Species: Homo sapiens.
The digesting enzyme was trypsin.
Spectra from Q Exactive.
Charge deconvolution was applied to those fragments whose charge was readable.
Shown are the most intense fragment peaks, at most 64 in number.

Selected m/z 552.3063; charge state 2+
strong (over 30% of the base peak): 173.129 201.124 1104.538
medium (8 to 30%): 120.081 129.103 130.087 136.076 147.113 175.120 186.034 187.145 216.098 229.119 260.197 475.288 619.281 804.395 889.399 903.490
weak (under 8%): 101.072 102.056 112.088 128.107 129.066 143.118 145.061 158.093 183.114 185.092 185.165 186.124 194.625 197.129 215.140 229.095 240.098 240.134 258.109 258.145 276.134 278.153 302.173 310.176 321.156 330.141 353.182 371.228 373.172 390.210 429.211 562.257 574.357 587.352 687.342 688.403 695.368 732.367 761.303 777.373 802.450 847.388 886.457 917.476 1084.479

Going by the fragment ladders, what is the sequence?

Given a precursor m/z of 552.3063 and a charge of 2+, the neutral mass equals 1102.598 Da.

y series, read from the C-terminus, beginning at water plus a proton (19.018):
y1 147.113: +128.095 = K
y2 260.197: +113.084 = L/I
y4 475.288: +215.091 = a gap, perhaps N + T, or Q + S
y5 574.357: +99.069 = V
y6 688.403: +114.046 = N
y7 802.450: +114.047 = N
y8 903.490: +101.040 = T
From the last y ion to the whole peptide (MH+): 200.12 = a gap, perhaps L/I + S, or T + V

b ladder (N-terminus first), start = proton (1.007):
b2 201.124: +200.117 = a gap, perhaps L/I + S, or T + V
b3 302.173: +101.049 = T

Combined: <gap 200.117>TNNV<gap 215.091>LK. These steps give only the mass of each gap. Read L as L or I.

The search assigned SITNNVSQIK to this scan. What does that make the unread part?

SI weighs 200.116, for the gap of 200.117.
SQ weighs 215.091, for the gap of 215.091.
Whole peptide: calculated 1102.598 Da, measured 1102.598.

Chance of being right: 99%
Peak identities: 101.07 Q immonium; 129.10 y1-H2O; 130.09 y1-NH3; 147.11 y1; 173.13 a2; 183.11 b2-H2O; 187.15 int. IT-CO; 197.13 int. IT-H2O; 201.12 b2; 215.14 int. IT; 216.10 int. TN; 229.10 int. NN; 260.20 y2; 302.17 b3; 330.14 int. TNN; 371.23 y3-NH3; 429.21 int. TNNV; 475.29 y4; 574.36 y5; 688.40 y6; 802.45 y7; 886.46 y8-NH3; 903.49 y8